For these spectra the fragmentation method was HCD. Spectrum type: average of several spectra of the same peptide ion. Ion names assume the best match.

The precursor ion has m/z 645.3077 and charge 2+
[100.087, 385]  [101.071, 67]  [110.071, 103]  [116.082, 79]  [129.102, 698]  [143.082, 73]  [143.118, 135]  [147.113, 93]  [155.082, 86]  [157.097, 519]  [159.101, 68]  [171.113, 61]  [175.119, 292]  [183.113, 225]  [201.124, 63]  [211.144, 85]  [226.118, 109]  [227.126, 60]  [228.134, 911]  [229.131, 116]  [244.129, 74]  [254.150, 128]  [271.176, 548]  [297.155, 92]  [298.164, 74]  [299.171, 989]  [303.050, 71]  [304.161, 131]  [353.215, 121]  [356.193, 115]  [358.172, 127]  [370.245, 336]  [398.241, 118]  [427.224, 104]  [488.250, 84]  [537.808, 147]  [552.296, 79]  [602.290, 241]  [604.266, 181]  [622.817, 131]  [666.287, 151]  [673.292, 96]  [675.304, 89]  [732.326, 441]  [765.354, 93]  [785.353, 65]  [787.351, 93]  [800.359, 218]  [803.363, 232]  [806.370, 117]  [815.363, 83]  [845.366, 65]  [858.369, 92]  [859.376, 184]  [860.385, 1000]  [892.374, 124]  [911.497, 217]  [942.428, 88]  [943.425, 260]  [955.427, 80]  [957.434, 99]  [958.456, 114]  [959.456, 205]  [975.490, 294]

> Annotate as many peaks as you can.
860.385 y9 | 299.171 b4 | 228.134 b3 | 129.102 a2 | 271.176 a4 | 157.097 b2 | 732.326 y7 | 175.119 y1 | 803.363 y8 | 604.266 y5 | 304.161 y2 | 675.304 y6 | 143.082 int. AA | 785.353 y8-18

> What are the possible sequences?
VGAAV(+31.99)GAGAGNEER (0.99)

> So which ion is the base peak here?
The signal at m/z 860.385 corresponds to y9, namely the last 9 residues (GAGAGNEER), charge 1+.